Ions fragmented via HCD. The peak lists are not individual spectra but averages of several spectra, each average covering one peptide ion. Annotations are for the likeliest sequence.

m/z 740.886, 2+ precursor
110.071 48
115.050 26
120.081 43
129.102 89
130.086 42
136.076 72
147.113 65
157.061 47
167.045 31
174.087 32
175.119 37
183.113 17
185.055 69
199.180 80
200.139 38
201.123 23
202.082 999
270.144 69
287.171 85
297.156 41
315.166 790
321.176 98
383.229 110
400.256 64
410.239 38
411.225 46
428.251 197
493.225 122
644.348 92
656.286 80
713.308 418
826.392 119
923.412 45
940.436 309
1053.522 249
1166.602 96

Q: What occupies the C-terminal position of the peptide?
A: K, that is, lysine.

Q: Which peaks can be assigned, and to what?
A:
mz,ion
129.102,y1-H2O
130.086,y1-NH3
136.076,Y immonium
147.113,y1
174.087,a2
185.055,b2-NH3
202.082,b2
287.171,a3
297.156,b3-H2O
315.166,b3
321.176,y3
400.256,a4
410.239,b4-H2O
411.225,b4-NH3
428.251,b4
493.225,y5
656.286,y6
713.308,y7
826.392,y8
923.412,y9-NH3
940.436,y9
1053.522,y10
1166.602,y11

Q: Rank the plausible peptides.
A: SNLLINIGYGDSSK
Probability: 99%
Other possibilities: none in contention

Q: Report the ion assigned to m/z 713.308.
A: m/z 713.308, ion y7, the last 7 residues (GYGDSSK), charge 1+.

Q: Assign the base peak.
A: Ion b2 is the peak at m/z 202.082: the first 2 residues (SN), charge 1+.

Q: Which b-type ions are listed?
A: b2, b3 and b4.